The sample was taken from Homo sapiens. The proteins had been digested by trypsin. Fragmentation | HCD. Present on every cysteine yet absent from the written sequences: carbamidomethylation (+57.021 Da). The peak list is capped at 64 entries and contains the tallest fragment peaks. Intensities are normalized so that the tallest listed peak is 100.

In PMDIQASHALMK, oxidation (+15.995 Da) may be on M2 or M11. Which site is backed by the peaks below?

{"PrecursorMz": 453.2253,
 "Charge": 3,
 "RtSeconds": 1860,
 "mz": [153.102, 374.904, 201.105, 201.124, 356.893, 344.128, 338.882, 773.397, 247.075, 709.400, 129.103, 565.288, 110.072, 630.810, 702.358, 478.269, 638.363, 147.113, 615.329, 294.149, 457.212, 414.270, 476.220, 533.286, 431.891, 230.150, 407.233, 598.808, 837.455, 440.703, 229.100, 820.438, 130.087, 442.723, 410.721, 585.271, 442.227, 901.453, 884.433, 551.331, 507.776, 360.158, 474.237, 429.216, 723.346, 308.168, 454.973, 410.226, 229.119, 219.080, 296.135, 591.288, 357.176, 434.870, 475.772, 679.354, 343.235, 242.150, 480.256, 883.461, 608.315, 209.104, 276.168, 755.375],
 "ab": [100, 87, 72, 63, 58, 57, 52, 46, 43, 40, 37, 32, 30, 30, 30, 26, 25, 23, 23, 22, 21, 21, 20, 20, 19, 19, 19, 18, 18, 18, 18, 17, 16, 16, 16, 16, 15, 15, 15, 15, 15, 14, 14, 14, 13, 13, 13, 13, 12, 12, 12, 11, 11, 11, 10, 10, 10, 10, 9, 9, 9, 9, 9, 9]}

The modification must be on M11, not on M2, to fit b3+ at 344.128, y10++ at 565.288 and y7+ at 773.397. Assigned site M11: PMDIQASHALM[Oxidation]K.

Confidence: very high, 99%
Marked peaks: 110.07 immonium H, 129.10 y1-H2O+, 130.09 y1-NH3+, 147.11 y1+, 201.11 a2+, 201.12 int(DI-CO), 209.10 int(HA), 219.08 int(MD-CO), 229.10 b2+, 229.12 int(DI), 230.15 y2-CH4SO+, 242.15 int(IQ), 247.08 int(MD), 276.17 y5-CH4SO++, 294.15 y2+, 296.14 int(ASH), 308.17 y5++, 343.24 y3-CH4SO+, 344.13 b3+, 357.18 int(DIQ), 360.16 int(MDI), 407.23 y3+, 414.27 y4-CH4SO+, 429.22 a4+, 431.89 precursor-CH4SO+++, 440.70 b8++, 442.23 y8-H2O++, 442.72 y8-NH3++, 457.21 b4+, 475.77 y9-CH4SO++, 476.22 b9++, 478.27 y4+, 507.78 y9++, 533.29 y10-CH4SO++, 551.33 y5-CH4SO+, 565.29 y10++, 585.27 b5+, 598.81 y11-CH4SO++, 615.33 y5+, 630.81 y11++, 638.36 y6-CH4SO+, 702.36 y6+, 709.40 y7-CH4SO+, 773.40 y7+, 837.46 y8-CH4SO+, 884.43 y8-NH3+, 901.45 y8+